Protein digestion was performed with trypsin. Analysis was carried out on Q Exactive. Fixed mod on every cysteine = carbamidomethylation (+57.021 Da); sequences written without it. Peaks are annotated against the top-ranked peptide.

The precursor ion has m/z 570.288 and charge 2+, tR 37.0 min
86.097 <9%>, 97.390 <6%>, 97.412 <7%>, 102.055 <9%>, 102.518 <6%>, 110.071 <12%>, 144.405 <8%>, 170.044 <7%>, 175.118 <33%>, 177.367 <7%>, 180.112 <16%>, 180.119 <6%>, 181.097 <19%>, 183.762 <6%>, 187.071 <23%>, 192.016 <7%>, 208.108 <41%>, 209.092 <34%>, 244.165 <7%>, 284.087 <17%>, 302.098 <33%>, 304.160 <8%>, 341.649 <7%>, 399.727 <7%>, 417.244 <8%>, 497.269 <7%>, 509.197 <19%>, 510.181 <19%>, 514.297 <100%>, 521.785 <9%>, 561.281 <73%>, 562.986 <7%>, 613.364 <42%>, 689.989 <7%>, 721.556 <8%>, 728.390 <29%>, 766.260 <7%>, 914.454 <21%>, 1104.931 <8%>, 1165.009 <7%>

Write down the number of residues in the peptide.
The peptide has 10 residues.

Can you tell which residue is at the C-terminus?
Arginine [R].

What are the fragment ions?
175.118 y1 | 304.160 y2 | 417.244 y3 | 514.297 y4 | 613.364 y5 | 728.390 y6 | 914.454 y8 | 497.269 y4-NH3 | 208.108 b2-H2O | 209.092 b2-NH3 | 509.197 b5-H2O | 510.181 b5-NH3 | 561.281 precursor-H2O++ | 187.071 int GE | 284.087 int GED-H2O | 302.098 int GED | 86.097 imm. L/I | 102.055 imm. E

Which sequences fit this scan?
QPGEDVPLER - 0.99

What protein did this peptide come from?
Acyl-coenzyme A oxidase (ACOX3, A0A671WKM5), residues 70 to 79; the same sequence is also encoded elsewhere (other genes: 1).

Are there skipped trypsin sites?
Zero.